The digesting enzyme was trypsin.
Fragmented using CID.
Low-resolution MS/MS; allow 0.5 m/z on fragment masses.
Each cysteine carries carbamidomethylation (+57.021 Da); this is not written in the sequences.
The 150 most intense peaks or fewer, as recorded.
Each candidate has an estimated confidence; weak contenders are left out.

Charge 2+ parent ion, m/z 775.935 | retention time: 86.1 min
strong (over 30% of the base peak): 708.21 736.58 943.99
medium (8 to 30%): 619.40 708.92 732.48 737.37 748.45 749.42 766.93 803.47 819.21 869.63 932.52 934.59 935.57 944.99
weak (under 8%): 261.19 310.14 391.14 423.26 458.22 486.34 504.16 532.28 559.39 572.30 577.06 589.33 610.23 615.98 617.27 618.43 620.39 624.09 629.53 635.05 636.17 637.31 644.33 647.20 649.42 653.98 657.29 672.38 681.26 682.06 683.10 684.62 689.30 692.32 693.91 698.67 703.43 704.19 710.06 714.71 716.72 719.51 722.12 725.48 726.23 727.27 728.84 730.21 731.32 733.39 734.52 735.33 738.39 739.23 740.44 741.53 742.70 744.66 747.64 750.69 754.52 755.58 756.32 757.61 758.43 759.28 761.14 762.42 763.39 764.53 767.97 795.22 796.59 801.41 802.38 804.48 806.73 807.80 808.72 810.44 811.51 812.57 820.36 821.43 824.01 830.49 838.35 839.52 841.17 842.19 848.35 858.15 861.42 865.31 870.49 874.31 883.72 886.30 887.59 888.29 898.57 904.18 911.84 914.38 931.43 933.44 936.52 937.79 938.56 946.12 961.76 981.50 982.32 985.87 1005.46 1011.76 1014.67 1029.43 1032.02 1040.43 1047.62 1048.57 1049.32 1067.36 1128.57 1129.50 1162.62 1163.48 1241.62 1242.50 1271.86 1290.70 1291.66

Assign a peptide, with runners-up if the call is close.
LFGADLMAIPVLYK - confident

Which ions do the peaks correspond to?
b5-H2O+ 486.34, b5+ 504.16, y5+ 619.40, y5+ isotope 620.39, y6+ 732.48, y6+ isotope 733.39, b7+ 748.45, p-H2O++ 766.93, b8-H2O+ 801.41, b8-H2O+ isotope 802.38, y7+ 803.47, y7+ isotope 804.48, b9-H2O+ 914.38, b9+ 932.52, b9+ isotope 933.44, y8+ 934.59, y8+ isotope 935.57, y9+ 1047.62, y9+ isotope 1048.57, b11+ 1128.57, b11+ isotope 1129.50, y10+ 1162.62, y10+ isotope 1163.48, y12+ 1290.70, y12+ isotope 1291.66

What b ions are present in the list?
b5, b7, b9 and b11.

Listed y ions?
y5, y6, y7, y8, y9, y10 and y12.